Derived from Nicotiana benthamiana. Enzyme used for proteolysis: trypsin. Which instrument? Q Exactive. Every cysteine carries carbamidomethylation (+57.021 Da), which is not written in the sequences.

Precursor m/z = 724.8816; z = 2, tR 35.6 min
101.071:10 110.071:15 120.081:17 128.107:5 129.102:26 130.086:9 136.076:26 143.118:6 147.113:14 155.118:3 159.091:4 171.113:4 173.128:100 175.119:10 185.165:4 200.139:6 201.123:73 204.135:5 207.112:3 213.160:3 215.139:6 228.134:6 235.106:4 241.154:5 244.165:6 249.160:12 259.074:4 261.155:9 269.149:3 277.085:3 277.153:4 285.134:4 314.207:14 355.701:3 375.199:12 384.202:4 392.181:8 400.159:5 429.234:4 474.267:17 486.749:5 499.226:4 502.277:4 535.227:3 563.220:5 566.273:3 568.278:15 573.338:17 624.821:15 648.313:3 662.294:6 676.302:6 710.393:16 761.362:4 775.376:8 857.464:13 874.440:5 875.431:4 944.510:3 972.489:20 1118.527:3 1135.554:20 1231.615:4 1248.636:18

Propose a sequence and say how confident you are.
TVLYDFHVVNGGK
Conf.: 0.99

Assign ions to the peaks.
immonium H at 110.071, immonium F at 120.081, y1-H2O at 129.102, y1-NH3 at 130.086, immonium Y at 136.076, y1 at 147.113, a2 at 173.128, int VL-CO at 185.165, b2 at 201.123, y2 at 204.135, int VL at 213.160, int LY-CO at 249.160, y3 at 261.155, int LY at 277.153, int FH at 285.134, b3 at 314.207, y7++ at 355.701, y4 at 375.199, int FHV at 384.202, int LYD at 392.181, int DFH at 400.159, y8++ at 429.234, y5 at 474.267, y9++ at 486.749, int DFHV at 499.226, int YDFH at 563.220, y10++ at 568.278, y6 at 573.338, y11++ at 624.821, y7 at 710.393, y8 at 857.464, y9 at 972.489, y10-NH3 at 1118.527, y10 at 1135.554, y11-NH3 at 1231.615, y11 at 1248.636

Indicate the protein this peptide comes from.
Aminomethyltransferase (LOC104231511, A0A1U7X8P5, Nicotiana sylvestris), residues 38 to 50; the same sequence is also encoded elsewhere (other genes: 1).

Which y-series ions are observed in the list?
y1, y2, y3, y4, y5, y6, y7, y8, y9, y10 and y11.

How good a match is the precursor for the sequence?
m/z (calc) = 724.8803; error = +1.9 ppm.